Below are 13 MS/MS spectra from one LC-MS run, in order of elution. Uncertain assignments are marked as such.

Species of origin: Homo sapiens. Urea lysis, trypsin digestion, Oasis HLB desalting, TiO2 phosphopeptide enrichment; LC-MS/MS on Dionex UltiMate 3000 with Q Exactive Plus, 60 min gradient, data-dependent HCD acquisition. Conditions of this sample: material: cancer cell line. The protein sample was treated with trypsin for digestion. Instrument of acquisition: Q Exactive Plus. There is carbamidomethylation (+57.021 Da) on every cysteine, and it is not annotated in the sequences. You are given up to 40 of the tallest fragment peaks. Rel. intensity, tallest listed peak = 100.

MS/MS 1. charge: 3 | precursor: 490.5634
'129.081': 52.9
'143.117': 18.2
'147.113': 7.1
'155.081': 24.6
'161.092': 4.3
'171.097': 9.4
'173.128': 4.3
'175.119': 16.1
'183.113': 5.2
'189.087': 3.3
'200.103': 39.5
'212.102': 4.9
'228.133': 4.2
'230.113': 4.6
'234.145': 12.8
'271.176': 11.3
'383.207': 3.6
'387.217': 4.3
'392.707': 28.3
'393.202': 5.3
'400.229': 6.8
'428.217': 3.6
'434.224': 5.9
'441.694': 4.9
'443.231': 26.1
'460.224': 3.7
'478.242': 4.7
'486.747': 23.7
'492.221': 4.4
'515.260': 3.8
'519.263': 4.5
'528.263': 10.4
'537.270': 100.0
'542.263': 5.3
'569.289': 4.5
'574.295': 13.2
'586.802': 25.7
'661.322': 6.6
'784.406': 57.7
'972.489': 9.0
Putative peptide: AGAVTSTPNRNS[Phospho]SK
Probability correct: 85%
Next best: AGAVTSTPNRNSS[Phospho]K (10%)
Same sequence; the site is what is uncertain.
Calculated monoisotopic mass: 1468.6671 Da
Mass error: +0.8 ppm
Explained intensity: 60%
From protein: Protein phosphatase 1H (PPM1H, Q9ULR3)
Location: 107-120
Order not fixed by the main ion series: A1-A3, V4-S6, P8-S12
Peaks accounted for (best match): [(147.113, "y_1"), (161.092, "int(TS-CO)"), (189.087, "int(TS)"), (200.103, "b_3"), (212.102, "int(PN)"), (228.133, "int(GAV)"), (234.145, "y_2"), (392.707, "y_7-H3PO4²⁺"), (441.694, "y_7²⁺"), (443.231, "y_8-H3PO4²⁺"), (486.747, "y_9-H3PO4²⁺"), (492.221, "y_8²⁺"), (537.270, "y_10-H3PO4²⁺"), (586.802, "y_11-H3PO4²⁺"), (784.406, "y_7-H3PO4"), (972.489, "y_9-H3PO4")]

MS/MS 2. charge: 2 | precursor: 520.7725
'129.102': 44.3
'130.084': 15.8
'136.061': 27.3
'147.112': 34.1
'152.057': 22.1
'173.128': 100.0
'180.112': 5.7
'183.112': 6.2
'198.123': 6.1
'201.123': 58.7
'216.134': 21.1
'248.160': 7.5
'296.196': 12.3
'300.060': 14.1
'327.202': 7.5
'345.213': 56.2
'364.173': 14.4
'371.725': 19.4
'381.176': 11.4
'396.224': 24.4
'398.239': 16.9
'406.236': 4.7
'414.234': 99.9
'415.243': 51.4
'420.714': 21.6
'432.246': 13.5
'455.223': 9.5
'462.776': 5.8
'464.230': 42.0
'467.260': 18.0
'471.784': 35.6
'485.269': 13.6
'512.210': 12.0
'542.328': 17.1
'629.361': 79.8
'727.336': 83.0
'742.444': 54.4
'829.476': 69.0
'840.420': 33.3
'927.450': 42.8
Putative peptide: ISLSKS[Phospho]PTK
Probability correct: 99%
Calculated monoisotopic mass: 1039.5315 Da
Mass error: -1.0 ppm
Explained intensity: 86%
From protein: DBIRD complex subunit ZNF326 (ZNF326, Q5BKZ1)
Location: 265-273
Order not fixed by the main ion series: S4-K5
Peaks accounted for: [(129.102, "y_1-H2O"), (130.084, "y_1-NH3"), (147.112, "y_1"), (173.128, "a_2"), (183.112, "b_2-H2O"), (198.123, "int(SK-H2O)"), (201.123, "b_2"), (216.134, "int(SK)"), (248.160, "y_2"), (296.196, "b_3-H2O"), (327.202, "y_3-H2O"), (345.213, "y_3"), (364.173, "y_6²⁺"), (371.725, "y_7-H3PO4²⁺"), (414.234, "y_4-H3PO4"), (415.243, "y_8-H3PO4²⁺"), (420.714, "y_7²⁺"), (455.223, "y_8-H2O²⁺"), (464.230, "y_8²⁺"), (471.784, "p-H3PO4²⁺"), (512.210, "y_4"), (542.328, "y_5-H3PO4"), (629.361, "y_6-H3PO4"), (727.336, "y_6"), (742.444, "y_7-H3PO4"), (829.476, "y_8-H3PO4"), (840.420, "y_7"), (927.450, "y_8")]

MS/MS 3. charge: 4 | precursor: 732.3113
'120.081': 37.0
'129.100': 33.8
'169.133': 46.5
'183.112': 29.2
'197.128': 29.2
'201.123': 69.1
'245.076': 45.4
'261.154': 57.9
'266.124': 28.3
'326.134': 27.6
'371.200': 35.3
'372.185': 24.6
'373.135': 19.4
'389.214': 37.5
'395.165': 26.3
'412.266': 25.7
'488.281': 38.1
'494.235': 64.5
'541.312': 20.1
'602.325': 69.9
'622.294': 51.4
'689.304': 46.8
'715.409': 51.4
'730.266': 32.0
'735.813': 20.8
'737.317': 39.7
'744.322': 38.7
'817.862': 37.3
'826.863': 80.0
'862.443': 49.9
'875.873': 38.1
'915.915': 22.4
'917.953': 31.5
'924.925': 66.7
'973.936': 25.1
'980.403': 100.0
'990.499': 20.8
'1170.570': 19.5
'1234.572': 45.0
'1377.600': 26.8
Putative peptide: HQEVQDQDPVFQGS[Phospho]DSSGYQSDHKK
Probability correct: 30%
Next best: HQEVQDQDPVFQGSDSSGYQS[Phospho]DHKK (25%); HQEVQDQDPVFQGSDS[Phospho]SGYQSDHKK (20%); HQEVQDQDPVFQGSDSS[Phospho]GYQSDHKK (15%)
Same sequence; the site is what is uncertain.
From protein: DNA-directed RNA polymerase I subunit RPA43 (POLR1F, Q3B726)
Location: 284-308
Peaks accounted for (best match): [(120.081, "imm. F"), (129.100, "y_1-H2O"), (169.133, "int(PV-CO)"), (197.128, "int(PV)"), (266.124, "b_2"), (395.165, "b_3"), (412.266, "y_3"), (494.235, "b_4"), (622.294, "b_5"), (689.304, "y_13-H3PO4²⁺"), (737.317, "b_6"), (826.863, "y_15-H3PO4²⁺"), (924.925, "y_17-H3PO4²⁺"), (980.403, "b_8"), (1377.600, "y_13-H3PO4")]

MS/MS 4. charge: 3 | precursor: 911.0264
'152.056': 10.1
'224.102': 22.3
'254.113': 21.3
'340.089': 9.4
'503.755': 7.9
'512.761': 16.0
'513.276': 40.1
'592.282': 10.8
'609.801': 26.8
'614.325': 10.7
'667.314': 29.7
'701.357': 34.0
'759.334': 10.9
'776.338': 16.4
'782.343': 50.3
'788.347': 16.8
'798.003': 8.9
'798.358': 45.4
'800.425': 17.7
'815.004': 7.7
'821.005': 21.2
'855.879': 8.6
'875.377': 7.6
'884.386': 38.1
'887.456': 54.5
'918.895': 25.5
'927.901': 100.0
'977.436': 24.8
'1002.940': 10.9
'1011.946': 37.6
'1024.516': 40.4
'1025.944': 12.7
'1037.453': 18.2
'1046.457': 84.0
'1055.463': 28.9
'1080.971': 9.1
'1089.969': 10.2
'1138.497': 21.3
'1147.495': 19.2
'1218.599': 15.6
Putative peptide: ATS[Phospho]PSSS[Phospho]VSGDFDDGHHSVSTPGPSR
Probability correct: 70%
Next best: AT[Phospho]SPSSS[Phospho]VSGDFDDGHHSVSTPGPSR (10%); ATS[Phospho]PSS[Phospho]SVSGDFDDGHHSVSTPGPSR (10%)
Same sequence; the site is what is uncertain.
From protein: Protein polybromo-1 (PBRM1, Q86U86)
Location: 8-33
Peaks accounted for (best match): [(340.089, "b_3"), (503.755, "y_10-H2O²⁺"), (512.761, "y_10²⁺"), (513.276, "y_5"), (609.801, "y_12²⁺"), (614.325, "y_6"), (667.314, "y_13²⁺"), (701.357, "y_7"), (798.003, "y_23³⁺"), (798.358, "y_15²⁺"), (800.425, "y_8"), (855.879, "y_16²⁺"), (875.377, "y_17-H2O²⁺"), (884.386, "y_17²⁺"), (887.456, "y_9"), (918.895, "y_18-H2O²⁺"), (927.901, "y_18²⁺"), (977.436, "y_19²⁺"), (1011.946, "y_20-H3PO4²⁺"), (1024.516, "y_10"), (1055.463, "y_21-H3PO4²⁺"), (1147.495, "y_23-H3PO4²⁺"), (1218.599, "y_12")]

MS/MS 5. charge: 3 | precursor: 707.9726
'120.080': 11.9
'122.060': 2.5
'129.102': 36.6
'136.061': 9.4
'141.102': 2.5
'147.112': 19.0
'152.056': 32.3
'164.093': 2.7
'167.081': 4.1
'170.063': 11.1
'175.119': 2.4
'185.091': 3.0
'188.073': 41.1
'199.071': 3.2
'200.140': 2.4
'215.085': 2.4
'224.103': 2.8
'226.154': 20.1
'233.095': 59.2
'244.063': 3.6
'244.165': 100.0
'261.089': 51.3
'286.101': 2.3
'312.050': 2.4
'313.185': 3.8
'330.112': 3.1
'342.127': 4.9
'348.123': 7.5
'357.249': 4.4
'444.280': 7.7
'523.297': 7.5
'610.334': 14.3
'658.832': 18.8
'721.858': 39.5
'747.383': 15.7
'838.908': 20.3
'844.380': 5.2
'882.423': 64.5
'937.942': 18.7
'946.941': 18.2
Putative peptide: MESSFGS[Phospho]PSKQESSESLPK
Probability correct: 98%
Calculated monoisotopic mass: 2120.8973 Da
Mass error: -0.6 ppm
Explained intensity: 75%
From protein: Activating transcription factor 7-interacting protein 1 (ATF7IP, Q6VMQ6)
Location: 471-489
Order not fixed by the main ion series: M1-E2, F5-S7, P8-E12, S13-E15
Peaks accounted for: [(120.080, "imm. F"), (129.102, "y_1-H2O"), (147.112, "y_1"), (167.081, "int(PS-H2O)"), (185.091, "int(PS)"), (226.154, "y_2-H2O"), (233.095, "a_2"), (244.165, "y_2"), (261.089, "b_2"), (313.185, "int(PSK)"), (330.112, "b_3-H2O"), (348.123, "b_3"), (357.249, "y_3"), (444.280, "y_4"), (658.832, "y_12²⁺"), (721.858, "y_14-H3PO4²⁺"), (747.383, "y_7"), (838.908, "y_16-H3PO4²⁺"), (844.380, "y_15²⁺"), (882.423, "y_17-H3PO4²⁺"), (946.941, "y_18-H3PO4²⁺")]

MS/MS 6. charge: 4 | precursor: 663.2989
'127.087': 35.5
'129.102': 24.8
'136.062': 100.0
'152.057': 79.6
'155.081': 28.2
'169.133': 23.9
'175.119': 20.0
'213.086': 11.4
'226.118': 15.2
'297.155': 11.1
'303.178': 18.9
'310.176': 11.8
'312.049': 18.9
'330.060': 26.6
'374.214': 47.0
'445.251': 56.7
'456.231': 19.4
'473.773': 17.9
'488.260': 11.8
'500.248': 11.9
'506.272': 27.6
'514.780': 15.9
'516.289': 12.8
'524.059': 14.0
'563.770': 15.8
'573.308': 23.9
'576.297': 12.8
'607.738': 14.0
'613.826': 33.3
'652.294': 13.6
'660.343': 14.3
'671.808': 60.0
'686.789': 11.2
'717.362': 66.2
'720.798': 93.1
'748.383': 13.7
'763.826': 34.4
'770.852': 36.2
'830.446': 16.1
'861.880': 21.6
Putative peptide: GPPDFSSDEEREPT[Phospho]PVLGSGAAAAGR
Probability correct: 35%
Next best: GPPDFS[Phospho]SDEEREPTPVLGSGAAAAGR (30%); GPPDFSS[Phospho]DEEREPTPVLGSGAAAAGR (25%)
Same sequence; the site is what is uncertain.
From protein: Lamina-associated polypeptide 2, isoform alpha (TMPO, P42166)
Location: 61-86
Peaks accounted for (best match): [(127.087, "a_2"), (155.081, "b_2"), (175.119, "y_1"), (303.178, "y_3"), (374.214, "y_4"), (445.251, "y_5"), (516.289, "y_6"), (573.308, "y_7"), (660.343, "y_8"), (717.362, "y_9"), (763.826, "b_14-H3PO4²⁺"), (830.446, "y_10"), (861.880, "b_16-H3PO4²⁺")]

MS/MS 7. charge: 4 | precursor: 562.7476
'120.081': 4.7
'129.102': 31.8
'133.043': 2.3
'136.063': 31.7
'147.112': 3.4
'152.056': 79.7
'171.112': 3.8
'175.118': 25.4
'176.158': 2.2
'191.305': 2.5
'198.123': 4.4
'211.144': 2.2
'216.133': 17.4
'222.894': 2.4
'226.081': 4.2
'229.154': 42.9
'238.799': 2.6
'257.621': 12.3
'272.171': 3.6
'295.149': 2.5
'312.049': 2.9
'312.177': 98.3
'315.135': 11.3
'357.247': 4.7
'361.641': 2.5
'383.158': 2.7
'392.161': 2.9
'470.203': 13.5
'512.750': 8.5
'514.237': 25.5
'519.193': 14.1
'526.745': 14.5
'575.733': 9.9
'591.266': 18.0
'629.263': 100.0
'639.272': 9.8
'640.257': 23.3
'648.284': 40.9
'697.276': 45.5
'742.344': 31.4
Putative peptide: SKS[Phospho]LCHDEIENLLDSDHR
Probability correct: 55%
Next best: S[Phospho]KSLCHDEIENLLDSDHR (45%)
Same sequence; the site is what is uncertain.
From protein: M-phase inducer phosphatase 2 (CDC25B, P30305)
Location: 373-390
Peaks accounted for (best match): [(133.043, "imm. C(cam)"), (175.118, "y_1"), (198.123, "b_2-H2O"), (216.133, "b_2"), (257.621, "y_4²⁺"), (295.149, "y_2-NH3"), (312.177, "y_2"), (315.135, "y_5²⁺"), (470.203, "b_8-H3PO4²⁺"), (514.237, "y_4"), (519.193, "b_8²⁺"), (526.745, "b_9-H3PO4²⁺"), (575.733, "b_9²⁺"), (591.266, "b_10-H3PO4²⁺"), (629.263, "y_5"), (640.257, "b_10²⁺"), (648.284, "b_11-H3PO4²⁺"), (697.276, "b_11²⁺"), (742.344, "y_6")]

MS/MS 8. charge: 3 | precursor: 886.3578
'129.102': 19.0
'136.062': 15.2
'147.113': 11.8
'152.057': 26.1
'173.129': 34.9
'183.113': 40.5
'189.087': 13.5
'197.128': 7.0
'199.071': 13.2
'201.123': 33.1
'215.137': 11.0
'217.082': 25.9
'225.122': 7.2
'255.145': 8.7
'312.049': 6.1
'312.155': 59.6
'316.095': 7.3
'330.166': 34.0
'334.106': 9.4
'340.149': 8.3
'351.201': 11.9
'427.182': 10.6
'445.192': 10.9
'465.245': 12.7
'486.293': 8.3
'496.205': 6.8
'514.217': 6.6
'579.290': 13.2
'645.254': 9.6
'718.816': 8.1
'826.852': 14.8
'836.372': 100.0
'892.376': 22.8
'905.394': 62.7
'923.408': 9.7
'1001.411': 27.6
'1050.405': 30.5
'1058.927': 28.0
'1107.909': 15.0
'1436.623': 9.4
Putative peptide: ISELDSMMSESDNSKS[Phospho]PCNNGFK
Probability correct: 50%
Next best: ISELDSMMSESDNS[Phospho]KSPCNNGFK (25%); ISELDSMMSES[Phospho]DNSKSPCNNGFK (20%)
Same sequence; the site is what is uncertain.
From protein: ORC ubiquitin ligase 1 (OBI1, Q5W0B1)
Location: 538-560
Peaks accounted for (best match): [(129.102, "y_1-H2O"), (147.113, "y_1"), (173.129, "a_2"), (183.113, "b_2-H2O"), (189.087, "int(SE-CO)"), (199.071, "int(SE-H2O)"), (201.123, "b_2"), (217.082, "int(SE)"), (312.155, "b_3-H2O"), (316.095, "int(DSM-H2O)"), (330.166, "b_3"), (334.106, "int(DSM)"), (351.201, "y_3"), (445.192, "int(SELD)"), (465.245, "y_4"), (579.290, "y_5"), (718.816, "y_13-H3PO4²⁺"), (826.852, "y_15-H3PO4²⁺"), (836.372, "y_7"), (892.376, "y_16-H3PO4²⁺"), (905.394, "y_8-H3PO4"), (1001.411, "y_18-H3PO4²⁺"), (1050.405, "y_18²⁺"), (1058.927, "y_19-H3PO4²⁺"), (1107.909, "y_19²⁺"), (1436.623, "y_13-H3PO4")]

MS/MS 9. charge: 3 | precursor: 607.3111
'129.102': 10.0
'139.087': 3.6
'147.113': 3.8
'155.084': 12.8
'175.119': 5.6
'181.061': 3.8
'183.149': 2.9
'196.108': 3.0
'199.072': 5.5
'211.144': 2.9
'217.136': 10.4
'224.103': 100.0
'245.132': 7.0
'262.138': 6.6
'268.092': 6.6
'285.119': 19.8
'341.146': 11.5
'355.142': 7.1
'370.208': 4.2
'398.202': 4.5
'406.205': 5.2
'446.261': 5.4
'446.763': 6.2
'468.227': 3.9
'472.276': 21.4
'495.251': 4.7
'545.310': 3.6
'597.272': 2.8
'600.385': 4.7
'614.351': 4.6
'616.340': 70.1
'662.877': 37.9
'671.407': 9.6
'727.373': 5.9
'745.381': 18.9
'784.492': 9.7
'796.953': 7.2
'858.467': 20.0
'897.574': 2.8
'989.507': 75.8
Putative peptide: SQS[Phospho]LPGADSLLAKPIDK
Probability correct: 75%
Next best: S[Phospho]QSLPGADSLLAKPIDK (25%)
Same sequence; the site is what is uncertain.
From protein: Transformation/transcription domain-associated protein (TRRAP, Q9Y4A5)
Location: 2075-2091
Peaks accounted for (best match): [(129.102, "y_1-H2O"), (147.113, "y_1"), (199.072, "b_2-NH3"), (262.138, "y_2"), (285.119, "b_3-H3PO4"), (341.146, "int(PGAD)"), (398.202, "b_4-H3PO4"), (472.276, "y_4"), (495.251, "b_5-H3PO4"), (614.351, "y_12²⁺"), (662.877, "y_13²⁺"), (671.407, "y_6"), (784.492, "y_7"), (897.574, "y_8")]

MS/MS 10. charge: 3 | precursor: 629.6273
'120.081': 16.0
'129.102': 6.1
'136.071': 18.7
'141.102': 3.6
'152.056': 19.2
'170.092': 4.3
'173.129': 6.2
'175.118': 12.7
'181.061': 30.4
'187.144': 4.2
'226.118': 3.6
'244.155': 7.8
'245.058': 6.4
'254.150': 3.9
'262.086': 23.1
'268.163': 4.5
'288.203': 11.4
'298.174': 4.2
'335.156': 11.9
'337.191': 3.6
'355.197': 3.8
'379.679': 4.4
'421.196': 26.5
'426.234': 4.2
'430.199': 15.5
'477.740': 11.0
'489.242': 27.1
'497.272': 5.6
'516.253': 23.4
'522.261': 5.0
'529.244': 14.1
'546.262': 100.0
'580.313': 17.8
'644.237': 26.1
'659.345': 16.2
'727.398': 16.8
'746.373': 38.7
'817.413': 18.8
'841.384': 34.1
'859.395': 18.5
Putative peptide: NM[Oxidation]PGLSAATLASLGGTSS[Phospho]R
Probability correct: 40%
Next best: NM[Oxidation]PGLSAATLASLGGTS[Phospho]SR (30%); NM[Oxidation]PGLSAATLASLGGT[Phospho]SSR (25%)
Same sequence; the site is what is uncertain.
From protein: Leucine-rich repeat flightless-interacting protein 1 (LRRFIP1, Q32MZ4)
Location: 99-117
Peaks accounted for (best match): [(175.118, "y_1"), (245.058, "b_2-NH3"), (262.086, "b_2"), (268.163, "int(PGL)"), (355.197, "int(PGLS)"), (426.234, "int(PGLSA)"), (489.242, "y_5-H3PO4"), (497.272, "int(PGLSAA)"), (529.244, "b_5"), (546.262, "y_6-H3PO4"), (644.237, "y_6"), (659.345, "y_7-H3PO4"), (746.373, "y_8-H3PO4"), (817.413, "y_9-H3PO4"), (841.384, "b_9-H2O"), (859.395, "b_9")]

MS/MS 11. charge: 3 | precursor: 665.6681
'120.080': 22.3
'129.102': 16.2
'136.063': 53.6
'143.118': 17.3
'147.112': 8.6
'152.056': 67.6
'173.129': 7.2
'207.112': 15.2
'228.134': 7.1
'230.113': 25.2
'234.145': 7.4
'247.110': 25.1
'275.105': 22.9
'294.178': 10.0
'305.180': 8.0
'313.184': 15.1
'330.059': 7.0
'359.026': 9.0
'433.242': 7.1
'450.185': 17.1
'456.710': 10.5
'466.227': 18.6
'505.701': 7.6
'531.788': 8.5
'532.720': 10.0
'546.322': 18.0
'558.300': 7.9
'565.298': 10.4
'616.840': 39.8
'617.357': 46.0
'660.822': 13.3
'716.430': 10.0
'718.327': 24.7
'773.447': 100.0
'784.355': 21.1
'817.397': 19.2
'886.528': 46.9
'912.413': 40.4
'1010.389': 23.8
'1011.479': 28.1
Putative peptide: S[Phospho]NSRLEDQVIGVALQASK
Probability correct: 70%
Next best: SNS[Phospho]RLEDQVIGVALQASK (25%)
Same sequence; the site is what is uncertain.
From protein: Glutamine and serine-rich protein 1 (QSER1, Q2KHR3)
Location: 613-630
Peaks accounted for (best match): [(129.102, "y_1-H2O"), (147.112, "y_1"), (228.134, "int(QV)"), (234.145, "y_2"), (305.180, "y_3"), (313.184, "int(ALQ)"), (433.242, "y_4"), (456.710, "b_8-H3PO4²⁺"), (505.701, "b_8²⁺"), (546.322, "y_5"), (617.357, "y_6"), (716.430, "y_7"), (773.447, "y_8"), (784.355, "b_7-H3PO4"), (886.528, "y_9"), (912.413, "b_8-H3PO4"), (1010.389, "b_8"), (1011.479, "b_9-H3PO4")]

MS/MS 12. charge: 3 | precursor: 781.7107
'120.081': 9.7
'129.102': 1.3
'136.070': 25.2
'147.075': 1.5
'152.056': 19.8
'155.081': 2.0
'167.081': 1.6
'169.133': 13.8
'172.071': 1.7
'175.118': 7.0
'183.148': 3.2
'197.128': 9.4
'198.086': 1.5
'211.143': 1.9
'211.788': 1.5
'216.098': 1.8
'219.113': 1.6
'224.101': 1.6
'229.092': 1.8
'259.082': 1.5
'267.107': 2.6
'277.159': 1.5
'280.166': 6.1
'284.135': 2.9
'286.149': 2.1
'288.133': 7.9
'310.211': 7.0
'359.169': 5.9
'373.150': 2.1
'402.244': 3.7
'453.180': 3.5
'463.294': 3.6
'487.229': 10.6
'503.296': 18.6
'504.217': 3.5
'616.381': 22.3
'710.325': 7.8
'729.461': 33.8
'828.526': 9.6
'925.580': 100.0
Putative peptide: FAQS[Phospho]APGS[Phospho]PLSSQPVLITVQR
Probability correct: 50%
Next best: FAQSAPGS[Phospho]PLS[Phospho]SQPVLITVQR (10%); FAQSAPGS[Phospho]PLSS[Phospho]QPVLITVQR (10%); FAQS[Phospho]APGSPLS[Phospho]SQPVLITVQR (10%)
Same sequence; the site is what is uncertain.
Peaks accounted for (best match): [(120.081, "imm. F"), (155.081, "int(PG)"), (169.133, "int(PV-CO)"), (175.118, "y_1"), (183.148, "int(PL-CO)"), (197.128, "int(PV)"), (198.086, "int(SQ-H2O)"), (211.143, "int(PL)"), (216.098, "int(SQ)"), (219.113, "b_2"), (286.149, "y_2-NH3"), (310.211, "int(PVL)"), (402.244, "y_3"), (463.294, "y_8²⁺"), (487.229, "b_5-H3PO4"), (503.296, "y_4"), (616.381, "y_5"), (729.461, "y_6"), (828.526, "y_7"), (925.580, "y_8")]

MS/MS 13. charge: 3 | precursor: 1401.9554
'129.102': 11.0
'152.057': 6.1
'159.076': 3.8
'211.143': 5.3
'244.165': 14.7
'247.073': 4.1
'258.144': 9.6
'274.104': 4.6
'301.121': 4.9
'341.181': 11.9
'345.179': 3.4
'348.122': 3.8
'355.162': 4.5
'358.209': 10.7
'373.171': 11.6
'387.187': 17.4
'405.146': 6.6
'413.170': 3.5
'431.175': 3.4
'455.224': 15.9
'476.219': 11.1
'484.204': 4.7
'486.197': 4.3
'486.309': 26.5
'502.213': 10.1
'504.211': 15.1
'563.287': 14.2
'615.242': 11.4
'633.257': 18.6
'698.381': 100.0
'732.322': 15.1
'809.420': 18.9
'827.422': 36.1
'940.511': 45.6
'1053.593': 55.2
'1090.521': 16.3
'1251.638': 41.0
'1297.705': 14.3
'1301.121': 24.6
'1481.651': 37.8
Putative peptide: MDTGVEVSDIGSQDAPIILS[Phospho]DS[Phospho]EEEEMIILEPDKNPK
Probability correct: 70%
Next best: MDTGVEVSDIGS[Phospho]QDAPIILSDS[Phospho]EEEEMIILEPDKNPK (5%); MDTGVEVSDIGS[Phospho]QDAPIILS[Phospho]DSEEEEMIILEPDKNPK (5%)
Same sequence; the site is what is uncertain.
Peaks accounted for (best match): [(129.102, "y_1-H2O"), (159.076, "int(TG)"), (211.143, "int(PI)"), (244.165, "y_2"), (247.073, "b_2"), (258.144, "int(TGV)"), (274.104, "int(DTG)"), (341.181, "y_3-NH3"), (348.122, "b_3"), (358.209, "y_3"), (373.171, "int(DTGV)"), (387.187, "int(TGVE)"), (405.146, "b_4"), (431.175, "int(EVSD)"), (455.224, "int(PDKN)"), (476.219, "a_5"), (486.197, "b_5-H2O"), (486.309, "y_4"), (504.211, "b_5"), (615.242, "b_6-H2O"), (633.257, "b_6"), (698.381, "y_6"), (732.322, "b_7"), (809.420, "y_7-H2O"), (827.422, "y_7"), (940.511, "y_8"), (1053.593, "y_9"), (1297.705, "y_11"), (1301.121, "y_22-H3PO4²⁺")]